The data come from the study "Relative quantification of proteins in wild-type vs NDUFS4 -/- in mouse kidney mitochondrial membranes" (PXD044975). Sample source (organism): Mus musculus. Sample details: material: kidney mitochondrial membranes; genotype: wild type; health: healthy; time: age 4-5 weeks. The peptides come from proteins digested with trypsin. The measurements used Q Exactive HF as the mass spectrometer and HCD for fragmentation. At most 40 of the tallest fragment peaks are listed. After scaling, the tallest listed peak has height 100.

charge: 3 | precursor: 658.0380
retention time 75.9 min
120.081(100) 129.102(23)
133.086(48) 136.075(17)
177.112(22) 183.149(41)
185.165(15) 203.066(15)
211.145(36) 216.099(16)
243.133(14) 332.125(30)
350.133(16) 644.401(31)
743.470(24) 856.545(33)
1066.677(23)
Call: DSFLETNVPLLVLIEAAK
Conf.: 90%
Also possible: nothing close
Backbone bonds with an ion: 6 of 17
Fragment annotation: [(120.081, "imm(F)"), (183.149, "internal-PL-CO"), (211.145, "internal-PL"), (856.545, "y8"), (644.401, "y6"), (332.125, "b3-H2O"), (743.470, "y7"), (1066.677, "y10"), (129.102, "y1-H2O"), (350.133, "b3"), (216.099, "internal-TN"), (203.066, "b2"), (243.133, "internal-LE")]